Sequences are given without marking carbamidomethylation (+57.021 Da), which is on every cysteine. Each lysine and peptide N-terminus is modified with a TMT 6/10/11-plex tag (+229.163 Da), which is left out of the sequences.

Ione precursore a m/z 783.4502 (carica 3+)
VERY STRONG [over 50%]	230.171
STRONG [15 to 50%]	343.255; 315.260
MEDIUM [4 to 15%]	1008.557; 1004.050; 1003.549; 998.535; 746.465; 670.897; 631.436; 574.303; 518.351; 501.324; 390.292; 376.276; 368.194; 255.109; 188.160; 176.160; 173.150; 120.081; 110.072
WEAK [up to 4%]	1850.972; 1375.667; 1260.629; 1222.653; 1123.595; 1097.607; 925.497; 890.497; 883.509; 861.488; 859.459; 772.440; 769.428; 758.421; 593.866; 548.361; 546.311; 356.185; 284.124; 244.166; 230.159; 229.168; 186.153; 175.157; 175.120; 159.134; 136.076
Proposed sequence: no confident match
Measured neutral mass: 2347.329 Da

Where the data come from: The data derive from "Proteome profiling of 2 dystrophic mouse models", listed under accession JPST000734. Sampled organism(s): Mus musculus. Muscle cryosections lysed in SDS, filter-aided digestion with trypsin, TMT10plex labelling, IPG-IEF pH 3.7-4.9 peptide fractionation; nanoLC C18 with DMSO/formic acid gradient, Q Exactive data-dependent top-5 HCD. The sample: strain: C57BL/6 background; material: tibialis anterior muscle; health: mixed: healthy and Duchenne muscular dystrophy models; time: 80 weeks of age; multiplexed genotypes: wild type, mdx, mdx52 (3 mice each); fraction: IEF fraction 66. Digest: trypsin. Acquisition: HCD on Q Exactive.